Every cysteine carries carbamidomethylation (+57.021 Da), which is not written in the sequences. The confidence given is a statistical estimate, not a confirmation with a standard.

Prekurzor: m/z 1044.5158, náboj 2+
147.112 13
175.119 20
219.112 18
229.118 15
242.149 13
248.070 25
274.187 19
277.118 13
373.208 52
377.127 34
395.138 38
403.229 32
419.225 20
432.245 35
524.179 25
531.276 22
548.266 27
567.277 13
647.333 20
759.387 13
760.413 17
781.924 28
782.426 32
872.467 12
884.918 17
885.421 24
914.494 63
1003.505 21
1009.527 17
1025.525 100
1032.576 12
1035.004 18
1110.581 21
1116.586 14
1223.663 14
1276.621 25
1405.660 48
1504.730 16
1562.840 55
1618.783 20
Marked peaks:
y1: 147.112
y5: 419.225
y6: 548.266
y7: 647.333
y8: 760.413
y10: 1003.505
y11: 1116.586
y12: 1276.621
y13: 1405.660
y14: 1504.730
y15: 1618.783
b2: 229.118
b5-17: 567.277
Best match: IDLQNVECLNELVEGSGAK
ID confidence: 0.99
Other candidates: nothing close
Mods: only the fixed ones | Molecular formula: C87H146N24O33S | Error: -1.6 ppm | Matched intensity: 26% | Bond coverage: 12 of 18 | Source protein: PITH domain-containing protein (A0A7M7QQ03) | Protein positions: 26-44 | Taxon: Nasonia vitripennis | Precursor neutral mass: 2087.017 Da | Order taken from the database: I1-D2, L3-Q4, N10-E11, G15-A18

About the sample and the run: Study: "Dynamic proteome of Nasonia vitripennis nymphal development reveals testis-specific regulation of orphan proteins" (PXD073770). Taxon: Nasonia vitripennis. Digestion of the proteins employed trypsin. Data were collected on Q Exactive HF.